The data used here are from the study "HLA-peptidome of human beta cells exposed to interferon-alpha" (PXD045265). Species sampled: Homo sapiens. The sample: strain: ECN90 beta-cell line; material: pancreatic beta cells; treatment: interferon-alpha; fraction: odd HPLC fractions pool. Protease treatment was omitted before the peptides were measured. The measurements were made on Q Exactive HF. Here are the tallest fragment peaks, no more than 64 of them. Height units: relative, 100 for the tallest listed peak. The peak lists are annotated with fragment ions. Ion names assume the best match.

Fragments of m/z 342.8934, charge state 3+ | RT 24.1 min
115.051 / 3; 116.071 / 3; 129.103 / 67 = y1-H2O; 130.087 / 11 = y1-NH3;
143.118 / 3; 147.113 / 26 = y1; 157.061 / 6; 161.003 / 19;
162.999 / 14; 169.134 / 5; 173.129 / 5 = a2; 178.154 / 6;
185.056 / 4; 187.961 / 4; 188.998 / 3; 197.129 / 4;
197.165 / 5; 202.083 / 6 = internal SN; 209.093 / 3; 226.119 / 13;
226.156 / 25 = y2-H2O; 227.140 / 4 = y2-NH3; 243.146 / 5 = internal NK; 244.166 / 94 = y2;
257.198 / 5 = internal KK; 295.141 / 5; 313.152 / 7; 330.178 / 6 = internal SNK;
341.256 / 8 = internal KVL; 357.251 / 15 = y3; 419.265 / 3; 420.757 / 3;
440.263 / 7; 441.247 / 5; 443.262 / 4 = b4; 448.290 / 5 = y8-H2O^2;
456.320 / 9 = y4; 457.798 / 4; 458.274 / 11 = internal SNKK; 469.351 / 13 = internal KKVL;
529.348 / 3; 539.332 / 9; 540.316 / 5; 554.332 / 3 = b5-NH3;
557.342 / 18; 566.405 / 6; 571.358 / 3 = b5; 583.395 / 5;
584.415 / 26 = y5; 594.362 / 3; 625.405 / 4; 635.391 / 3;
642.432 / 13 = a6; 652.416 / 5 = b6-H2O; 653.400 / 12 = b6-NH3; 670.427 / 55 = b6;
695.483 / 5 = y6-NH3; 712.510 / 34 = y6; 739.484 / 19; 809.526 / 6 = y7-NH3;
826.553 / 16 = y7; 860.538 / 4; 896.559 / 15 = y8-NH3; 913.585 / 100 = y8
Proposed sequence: ISNKKVLPK
Confidence: near certain
Also possible: -
PTMs: none | Molecular formula: C47H87N13O12 | Precursor mass error: -1.3 ppm | Intensity explained: 75% | Bonds covered: 8 of 8 | Neutral mass: 1025.658 Da | Order not fixed by the main ion series: none